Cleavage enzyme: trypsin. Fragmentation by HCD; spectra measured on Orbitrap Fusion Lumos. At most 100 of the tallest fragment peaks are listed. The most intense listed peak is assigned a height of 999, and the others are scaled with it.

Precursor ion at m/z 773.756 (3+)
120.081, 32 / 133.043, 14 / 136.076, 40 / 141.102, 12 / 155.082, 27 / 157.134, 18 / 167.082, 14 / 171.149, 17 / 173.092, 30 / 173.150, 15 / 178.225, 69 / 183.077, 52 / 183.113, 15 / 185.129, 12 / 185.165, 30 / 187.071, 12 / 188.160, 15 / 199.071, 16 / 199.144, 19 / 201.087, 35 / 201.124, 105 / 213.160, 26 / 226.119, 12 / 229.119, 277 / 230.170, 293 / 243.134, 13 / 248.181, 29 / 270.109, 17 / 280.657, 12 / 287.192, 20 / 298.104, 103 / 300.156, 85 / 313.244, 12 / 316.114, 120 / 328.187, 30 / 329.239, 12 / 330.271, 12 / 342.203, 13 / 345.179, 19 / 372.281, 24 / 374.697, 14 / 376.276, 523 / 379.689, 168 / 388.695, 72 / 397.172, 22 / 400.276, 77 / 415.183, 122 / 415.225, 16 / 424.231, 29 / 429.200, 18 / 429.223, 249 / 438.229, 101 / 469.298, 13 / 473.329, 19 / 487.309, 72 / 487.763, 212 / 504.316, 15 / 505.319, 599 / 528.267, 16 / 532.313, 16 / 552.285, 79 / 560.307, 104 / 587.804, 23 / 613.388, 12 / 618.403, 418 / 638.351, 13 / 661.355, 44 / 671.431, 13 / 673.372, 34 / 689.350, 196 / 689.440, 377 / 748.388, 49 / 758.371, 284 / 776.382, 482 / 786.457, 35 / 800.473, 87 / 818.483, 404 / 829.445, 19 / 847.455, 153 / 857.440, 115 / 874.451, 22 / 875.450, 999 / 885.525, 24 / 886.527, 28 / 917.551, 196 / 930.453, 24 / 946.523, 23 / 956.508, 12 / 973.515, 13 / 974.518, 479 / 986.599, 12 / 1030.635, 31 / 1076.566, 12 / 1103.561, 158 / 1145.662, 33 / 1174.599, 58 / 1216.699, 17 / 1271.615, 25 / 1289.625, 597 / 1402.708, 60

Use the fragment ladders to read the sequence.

The neutral mass of the precursor (m/z 773.756, 3+) is 2318.246 Da.

y ladder, read from the C-terminal end, beginning with water plus a proton (19.018):
y1 376.276: +357.258 = K(+229.16)
y2 505.319: +129.043 = E
y3 618.403: +113.084 = L/I
y4 689.440: +71.037 = A
y5 818.483: +129.043 = E
y6 917.551: +99.068 = V
y7 1030.635: +113.084 = L/I
y8 1145.662: +115.027 = D
y9 1216.699: +71.037 = A
MH+ - last y ion: 1102.55 = unidentified residues

Start at 1.007 (a proton) and follow the b series from the N-terminus:
b1 287.192: +286.185 = G with the terminal +229.16
b2 400.276: +113.084 = L/I
b3 560.307: +160.031 = C(+57.02)
b4 689.350: +129.043 = E
b5 776.382: +87.032 = S
b6 875.450: +99.068 = V
b7 974.518: +99.068 = V
b8 1103.561: +129.043 = E
b9 1174.599: +71.038 = A
b10 1289.625: +115.026 = D
b11 1402.708: +113.083 = L/I

The matching sequence is (tmt)-GLC(cam)ESVVEADLVEALEK(tmt), which has a calculated mass of 2318.245 Da. Note that the steps do not separate L from I.

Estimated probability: 99%
Fragment annotation:
y1 376.276
y2 505.319
y3 618.403
y4 689.440
y5 818.483
y6 917.551
y7 1030.635
y8 1145.662
y9 1216.699
y10^2 673.372
b1 287.192
b2 400.276
b3 560.307
b4 689.350
b5 776.382
b6 875.450
b7 974.518
b8 1103.561
b9 1174.599
b10 1289.625
b11 1402.708
y2-18 487.309
y4-18 671.431
y5-18 800.473
b5-18 758.371
b6-18 857.440
b7-18 956.508
b10-18 1271.615
a2 372.281
a3 532.313
a4 661.355
a5 748.388
a6 847.455
a7 946.523
internal AL-28 157.134
internal VV-28 171.149
internal EA-28 173.092
internal EA-18 183.077
internal AL 185.129
internal LV-28 185.165
internal AD 187.071
internal VV 199.144
internal EA 201.087
internal VE-28 201.124
internal LV 213.160
internal VE 229.119
internal LE 243.134
internal EAD-18 298.104
internal VEA 300.156
internal EAD 316.114
internal VVE 328.187
internal LVE 342.203
internal VEAD 415.183
internal EADL 429.200
C(cam) immonium 133.043
intact tag 230.170